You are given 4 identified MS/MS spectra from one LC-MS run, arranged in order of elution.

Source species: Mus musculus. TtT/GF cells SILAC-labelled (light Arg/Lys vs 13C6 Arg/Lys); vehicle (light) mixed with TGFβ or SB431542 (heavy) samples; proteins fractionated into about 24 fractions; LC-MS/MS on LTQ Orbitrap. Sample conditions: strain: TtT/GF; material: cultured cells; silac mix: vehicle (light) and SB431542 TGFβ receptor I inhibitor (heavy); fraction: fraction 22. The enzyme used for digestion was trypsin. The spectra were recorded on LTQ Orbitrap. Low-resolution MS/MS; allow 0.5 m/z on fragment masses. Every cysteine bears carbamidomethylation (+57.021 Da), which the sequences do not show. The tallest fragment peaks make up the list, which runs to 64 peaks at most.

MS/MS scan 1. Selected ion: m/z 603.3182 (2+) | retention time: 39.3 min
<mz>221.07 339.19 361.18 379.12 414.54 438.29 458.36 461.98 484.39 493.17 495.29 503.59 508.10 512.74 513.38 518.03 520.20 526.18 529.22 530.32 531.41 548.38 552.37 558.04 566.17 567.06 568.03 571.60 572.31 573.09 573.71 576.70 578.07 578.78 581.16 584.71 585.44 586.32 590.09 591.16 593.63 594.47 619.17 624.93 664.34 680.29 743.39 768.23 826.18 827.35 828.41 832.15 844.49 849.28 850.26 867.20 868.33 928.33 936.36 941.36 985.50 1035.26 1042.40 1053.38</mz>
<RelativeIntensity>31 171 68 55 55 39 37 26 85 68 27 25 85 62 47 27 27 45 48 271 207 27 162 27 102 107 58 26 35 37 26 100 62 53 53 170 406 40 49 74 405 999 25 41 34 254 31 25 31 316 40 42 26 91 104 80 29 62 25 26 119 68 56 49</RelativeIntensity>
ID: YGGTFQNVSVK[+6.0201] (99%)
Mass error: +2.9 ppm
Bonds covered: 9 of 10
Fragment assignments: b2 221.07 | y3 339.19 | b4-H2O 361.18 | b4 379.12 | y4 438.29 | y9-H2O 2+ 484.39 | b5-H2O 508.10 | b5 526.18 | y5 552.37 | precursor-H2O 2+ 594.47 | y6 680.29 | b7 768.23 | y7 827.35 | y7 isotope 828.41 | b8-H2O 849.28 | b8-NH3 850.26 | b8 867.20 | b8 isotope 868.33 | y8 928.33 | b9-H2O 936.36 | y9 985.50 | y10 1042.40 | b10 1053.38

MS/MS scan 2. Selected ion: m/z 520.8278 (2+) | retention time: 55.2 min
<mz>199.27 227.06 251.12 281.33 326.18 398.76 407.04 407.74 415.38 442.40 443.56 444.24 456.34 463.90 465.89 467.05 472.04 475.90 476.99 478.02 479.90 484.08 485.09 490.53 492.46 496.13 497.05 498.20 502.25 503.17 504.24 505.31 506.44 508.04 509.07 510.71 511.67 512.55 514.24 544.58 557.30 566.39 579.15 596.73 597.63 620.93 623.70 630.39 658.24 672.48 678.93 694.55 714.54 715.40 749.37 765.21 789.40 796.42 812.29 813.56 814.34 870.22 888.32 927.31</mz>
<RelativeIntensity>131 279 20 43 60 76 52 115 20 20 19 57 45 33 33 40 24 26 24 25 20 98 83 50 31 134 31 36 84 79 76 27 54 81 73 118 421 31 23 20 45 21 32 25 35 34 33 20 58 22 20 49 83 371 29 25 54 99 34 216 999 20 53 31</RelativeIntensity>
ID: LLVGTLYQK[+6.0201] (99%)
Mass error: +3.6 ppm
Bonds covered: 6 of 8
Fragment assignments: a2 199.27 | b2 227.06 | b3 326.18 | y7 2+ 407.74 | y3 444.24 | b5 484.08 | precursor-H2O 2+ 511.67 | y4 557.30 | y5 658.24 | y6 715.40 | y7-H2O 796.42 | y7 814.34 | b8 888.32

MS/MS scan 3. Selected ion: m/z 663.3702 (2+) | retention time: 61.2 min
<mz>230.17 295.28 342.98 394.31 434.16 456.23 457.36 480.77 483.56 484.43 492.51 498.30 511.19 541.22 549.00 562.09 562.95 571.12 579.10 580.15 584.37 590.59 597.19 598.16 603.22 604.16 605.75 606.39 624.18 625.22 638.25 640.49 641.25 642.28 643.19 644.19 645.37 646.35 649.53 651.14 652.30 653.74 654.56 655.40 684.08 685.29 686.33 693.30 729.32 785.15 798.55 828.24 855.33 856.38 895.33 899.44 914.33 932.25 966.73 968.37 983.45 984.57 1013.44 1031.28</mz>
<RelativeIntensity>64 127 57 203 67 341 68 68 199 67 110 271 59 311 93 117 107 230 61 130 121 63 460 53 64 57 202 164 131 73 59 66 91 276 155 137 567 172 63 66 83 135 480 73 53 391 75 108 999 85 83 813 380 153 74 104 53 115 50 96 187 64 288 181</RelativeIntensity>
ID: ALQNAVSTFVNR[+6.0201] (99%)
Mass error: +4.8 ppm
Bonds covered: 9 of 11
Fragment assignments: y2 or b3-H2O 295.28 | y3 394.31 | b5 498.30 | y4 541.22 | y10 2+ 571.12 | b6-H2O 579.10 | b6-NH3 580.15 | b6 597.19 | b6 isotope 598.16 | y5-H2O 624.18 | y5 642.28 | precursor-H2O 2+ 654.56 | y6 729.32 | b8 785.15 | y7 828.24 | y8 899.44 | b9-H2O 914.33 | b9 932.25 | y9 1013.44 | b10 1031.28

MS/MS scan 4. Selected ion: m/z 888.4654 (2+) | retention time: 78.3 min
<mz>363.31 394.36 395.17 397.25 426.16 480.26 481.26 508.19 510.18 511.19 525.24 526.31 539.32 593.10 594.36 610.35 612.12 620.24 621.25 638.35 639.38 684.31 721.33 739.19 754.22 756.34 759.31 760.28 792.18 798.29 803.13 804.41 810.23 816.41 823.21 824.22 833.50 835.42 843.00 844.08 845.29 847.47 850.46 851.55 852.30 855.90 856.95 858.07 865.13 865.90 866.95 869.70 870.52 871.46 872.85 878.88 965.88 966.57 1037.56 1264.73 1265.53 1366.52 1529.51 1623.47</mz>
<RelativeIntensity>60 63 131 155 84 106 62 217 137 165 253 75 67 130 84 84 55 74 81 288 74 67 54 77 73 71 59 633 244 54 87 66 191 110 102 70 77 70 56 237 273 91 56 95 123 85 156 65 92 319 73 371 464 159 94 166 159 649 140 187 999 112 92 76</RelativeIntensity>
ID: VM[+15.9949]YTPMAPGNYLIGVK[+6.0201] (85%)
Mass error: +3.9 ppm
Bonds covered: 5 of 15
Fragment assignments: b4 511.19 | b6-H2O 721.33 | b6 739.19 | y14-H2O 2+ 756.34 | b7-H2O 792.18 | b7 810.23 | y8 869.70 | y9 966.57 | y10 1037.56 | y12 1265.53 | y13 1366.52